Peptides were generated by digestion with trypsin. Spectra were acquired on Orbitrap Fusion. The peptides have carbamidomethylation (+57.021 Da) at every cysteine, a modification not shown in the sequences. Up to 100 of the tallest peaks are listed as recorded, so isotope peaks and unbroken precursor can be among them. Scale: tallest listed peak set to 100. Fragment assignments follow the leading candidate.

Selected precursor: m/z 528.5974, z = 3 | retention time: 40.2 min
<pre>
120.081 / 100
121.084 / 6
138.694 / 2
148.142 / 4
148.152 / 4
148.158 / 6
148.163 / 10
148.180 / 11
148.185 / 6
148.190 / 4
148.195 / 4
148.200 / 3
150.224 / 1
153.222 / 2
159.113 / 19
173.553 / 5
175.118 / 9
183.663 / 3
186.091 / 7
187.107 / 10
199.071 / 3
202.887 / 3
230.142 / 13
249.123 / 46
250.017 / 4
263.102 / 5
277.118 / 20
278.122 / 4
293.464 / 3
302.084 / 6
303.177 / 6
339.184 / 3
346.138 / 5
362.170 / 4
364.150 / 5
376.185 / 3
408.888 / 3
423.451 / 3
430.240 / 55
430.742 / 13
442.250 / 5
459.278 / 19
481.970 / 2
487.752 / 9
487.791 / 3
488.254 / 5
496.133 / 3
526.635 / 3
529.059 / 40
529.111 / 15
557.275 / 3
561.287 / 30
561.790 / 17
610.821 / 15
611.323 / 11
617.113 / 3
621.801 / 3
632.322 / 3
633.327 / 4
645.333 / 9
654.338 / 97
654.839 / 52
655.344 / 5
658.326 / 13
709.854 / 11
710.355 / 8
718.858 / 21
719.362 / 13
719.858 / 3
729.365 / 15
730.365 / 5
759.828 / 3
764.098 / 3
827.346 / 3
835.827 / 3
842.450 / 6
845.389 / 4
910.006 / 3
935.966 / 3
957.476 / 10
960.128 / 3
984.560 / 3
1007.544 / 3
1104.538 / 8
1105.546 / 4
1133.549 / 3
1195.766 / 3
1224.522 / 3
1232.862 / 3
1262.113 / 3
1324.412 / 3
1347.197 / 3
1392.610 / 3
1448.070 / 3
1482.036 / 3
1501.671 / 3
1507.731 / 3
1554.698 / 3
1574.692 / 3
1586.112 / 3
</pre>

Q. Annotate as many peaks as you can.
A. y1 +R 175.118, y2 +Q 303.177, y3 +R 459.278, y3^2 230.142, y7^2 430.240, y8^2 +D 487.752, y9^2 +F 561.287, y10^2 +V 610.821, y11^2 +S 654.338, y12^2 +E 718.858, b2 +FE 277.118, b3 +S 364.150, y3-NH3 442.250, y4-NH3 557.275, y5-NH3 658.326, y6-NH3 729.365, y7-NH3 842.450, y8-NH3 957.476, y9-NH3 1104.538, y11-H2O^2 645.333, y12-H2O^2 709.854, b3-H2O 346.138, a2 249.123, int(SV-CO) 159.113, int(SV) 187.107, int(FD) 263.102, int(VFD) 362.170, int(FDL) 376.185, immonium F 120.081, immonium F M+1 121.084, b2 M+1 278.122, y7^2 M+1 430.742, y8^2 M+1 488.254, y9^2 M+1 561.790, y10^2 M+1 611.323, y11^2 M+1 654.839, y11^2 M+2 655.344, y12-H2O^2 M+1 710.355, y12^2 M+1 719.362, y12^2 M+2 719.858, y6-NH3 M+1 730.365, y9-NH3 M+1 1105.546

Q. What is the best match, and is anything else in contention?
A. FESVFDLATDRQR
How sure: 99%

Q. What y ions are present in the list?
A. y1, y2, y3, y7, y8, y9, y10, y11 and y12.